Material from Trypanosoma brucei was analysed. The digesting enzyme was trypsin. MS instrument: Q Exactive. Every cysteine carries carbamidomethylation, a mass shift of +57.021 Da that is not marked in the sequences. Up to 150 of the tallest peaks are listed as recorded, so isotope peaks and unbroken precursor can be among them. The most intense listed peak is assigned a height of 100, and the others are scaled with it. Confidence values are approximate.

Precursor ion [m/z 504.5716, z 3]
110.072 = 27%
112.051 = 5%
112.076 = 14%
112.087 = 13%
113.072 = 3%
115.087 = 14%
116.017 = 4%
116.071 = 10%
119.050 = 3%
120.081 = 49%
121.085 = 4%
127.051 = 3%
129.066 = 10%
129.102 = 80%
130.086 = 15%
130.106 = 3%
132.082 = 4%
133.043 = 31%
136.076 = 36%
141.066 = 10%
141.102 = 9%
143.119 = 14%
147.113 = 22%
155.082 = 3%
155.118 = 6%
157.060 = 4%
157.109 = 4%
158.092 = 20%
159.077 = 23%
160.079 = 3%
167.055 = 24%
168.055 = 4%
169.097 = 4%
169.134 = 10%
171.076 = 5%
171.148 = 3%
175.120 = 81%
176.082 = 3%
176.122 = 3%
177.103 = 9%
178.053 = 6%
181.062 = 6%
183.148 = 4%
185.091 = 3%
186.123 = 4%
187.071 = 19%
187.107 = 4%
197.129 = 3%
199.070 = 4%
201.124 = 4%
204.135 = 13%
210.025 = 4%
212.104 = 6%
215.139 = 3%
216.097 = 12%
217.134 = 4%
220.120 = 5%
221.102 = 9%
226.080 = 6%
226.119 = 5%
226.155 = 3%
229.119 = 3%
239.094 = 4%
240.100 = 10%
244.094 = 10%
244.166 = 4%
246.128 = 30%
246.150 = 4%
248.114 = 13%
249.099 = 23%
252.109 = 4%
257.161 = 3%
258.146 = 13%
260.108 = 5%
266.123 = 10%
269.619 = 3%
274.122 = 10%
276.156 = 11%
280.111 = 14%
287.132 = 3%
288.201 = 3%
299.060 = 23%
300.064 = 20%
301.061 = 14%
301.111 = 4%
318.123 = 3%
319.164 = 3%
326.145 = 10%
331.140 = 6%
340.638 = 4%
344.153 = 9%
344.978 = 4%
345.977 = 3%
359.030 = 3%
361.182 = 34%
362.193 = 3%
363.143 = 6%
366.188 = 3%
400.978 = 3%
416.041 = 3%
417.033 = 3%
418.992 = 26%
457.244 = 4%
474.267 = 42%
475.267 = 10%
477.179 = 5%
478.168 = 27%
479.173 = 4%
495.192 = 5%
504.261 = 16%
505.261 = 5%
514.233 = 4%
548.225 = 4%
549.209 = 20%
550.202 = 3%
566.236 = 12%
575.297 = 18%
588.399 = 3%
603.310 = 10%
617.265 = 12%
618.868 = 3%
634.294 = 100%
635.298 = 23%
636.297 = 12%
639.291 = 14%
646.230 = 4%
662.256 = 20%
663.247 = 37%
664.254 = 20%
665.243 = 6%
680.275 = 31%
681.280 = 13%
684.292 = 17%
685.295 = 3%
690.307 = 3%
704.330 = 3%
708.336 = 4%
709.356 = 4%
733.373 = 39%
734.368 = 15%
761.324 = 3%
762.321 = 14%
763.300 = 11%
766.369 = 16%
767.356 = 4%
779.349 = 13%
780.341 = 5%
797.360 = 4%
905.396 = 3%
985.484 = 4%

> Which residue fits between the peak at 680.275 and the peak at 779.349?
Delta = 99.074; match: valine (V) (residue mass 99.068).

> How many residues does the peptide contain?
13 amino acid residues.

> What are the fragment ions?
[(110.072, "H immonium"), (112.087, "R-NH3 immonium"), (133.043, "C(cam) immonium"), (157.109, "y_1-H2O"), (158.092, "y_1-NH3"), (159.077, "internal DA-CO"), (160.079, "internal DA-CO 13C"), (175.120, "y_1"), (176.122, "y_1 13C"), (187.071, "internal DA"), (239.094, "b_4-H2O++"), (246.128, "internal CL-CO"), (248.114, "b_2-H2O"), (249.099, "b_2-NH3"), (252.109, "internal HN"), (260.108, "internal VC"), (266.123, "b_2"), (274.122, "internal CL"), (287.132, "y_2-NH3"), (340.638, "b_6++"), (344.153, "y_3-NH3"), (361.182, "y_3"), (363.143, "b_3-NH3"), (457.244, "y_4-NH3"), (474.267, "y_4"), (475.267, "y_4 13C"), (477.179, "b_4-H2O"), (478.168, "b_4-NH3"), (479.173, "b_4-NH3 13C"), (495.192, "b_4"), (548.225, "b_5-H2O"), (549.209, "b_5-NH3"), (566.236, "b_5"), (617.265, "y_5-NH3"), (634.294, "y_5"), (635.298, "y_5 13C"), (636.297, "y_5 13C2"), (662.256, "b_6-H2O"), (663.247, "b_6-NH3"), (664.254, "b_6-NH3 13C"), (680.275, "b_6"), (681.280, "b_6 13C"), (733.373, "y_6"), (761.324, "b_7-H2O"), (762.321, "b_7-NH3"), (779.349, "b_7")]

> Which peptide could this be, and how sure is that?
QHNDANVVCLGER - 99%

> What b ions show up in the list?
b2, b4, b5, b6 and b7.